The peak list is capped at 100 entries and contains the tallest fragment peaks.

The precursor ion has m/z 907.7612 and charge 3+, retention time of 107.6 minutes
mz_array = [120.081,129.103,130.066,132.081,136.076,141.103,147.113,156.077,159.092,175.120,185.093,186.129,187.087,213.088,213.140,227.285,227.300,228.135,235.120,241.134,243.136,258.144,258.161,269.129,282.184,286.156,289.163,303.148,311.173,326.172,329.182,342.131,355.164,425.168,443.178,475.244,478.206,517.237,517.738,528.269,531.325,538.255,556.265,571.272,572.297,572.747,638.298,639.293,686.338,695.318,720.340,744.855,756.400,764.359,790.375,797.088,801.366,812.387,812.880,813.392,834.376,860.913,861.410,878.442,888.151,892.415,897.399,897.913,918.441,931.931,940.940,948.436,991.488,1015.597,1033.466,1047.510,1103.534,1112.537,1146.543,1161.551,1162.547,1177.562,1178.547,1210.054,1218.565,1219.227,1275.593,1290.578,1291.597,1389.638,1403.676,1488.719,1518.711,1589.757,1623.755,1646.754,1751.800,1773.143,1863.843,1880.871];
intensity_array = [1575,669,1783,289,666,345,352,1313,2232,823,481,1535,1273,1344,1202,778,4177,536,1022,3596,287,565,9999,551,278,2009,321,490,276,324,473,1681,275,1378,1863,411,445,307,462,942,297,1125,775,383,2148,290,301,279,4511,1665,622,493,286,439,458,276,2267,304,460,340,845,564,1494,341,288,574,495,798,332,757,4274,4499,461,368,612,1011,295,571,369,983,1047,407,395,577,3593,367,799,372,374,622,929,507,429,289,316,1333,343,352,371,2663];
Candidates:
  WVPDETIPHGADLENVFDNPWNR: confident, 99%
Explained intensity: 57%
Bonds covered: 18 of 22
Annotated peaks: immonium F at 120.081; immonium W at 159.092; y1 at 175.120; int(PD-CO) at 185.093; int(PD) at 213.088; int(PH) at 235.120; int(LE) at 243.136; a2 at 258.161; b2 at 286.156; y2 at 289.163; int(PDE) at 342.131; int(PDET) at 443.178; y3 at 475.244; int(PHGAD) at 478.206; int(PDETI) at 556.265; y4 at 572.297; y5 at 686.338; y6 at 801.366; y15++ at 892.415; y16-H2O++ at 931.931; y16++ at 940.940; y7 at 948.436; y8 at 1047.510; y19-H2O++ at 1103.534; y19++ at 1112.537; y9 at 1161.551; y9 iso1 at 1162.547; y21-NH3++ at 1210.054; y21++ at 1218.565; y10 at 1290.578; y11 at 1403.676; y12 at 1518.711; y13 at 1589.757; y14 at 1646.754; y16-NH3 at 1863.843; y16 at 1880.871

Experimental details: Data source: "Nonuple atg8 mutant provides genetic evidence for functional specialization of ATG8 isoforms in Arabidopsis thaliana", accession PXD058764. Species: Arabidopsis thaliana. Digestion: trypsin. The spectra come from Orbitrap Exploris 480, and fragmentation was by HCD.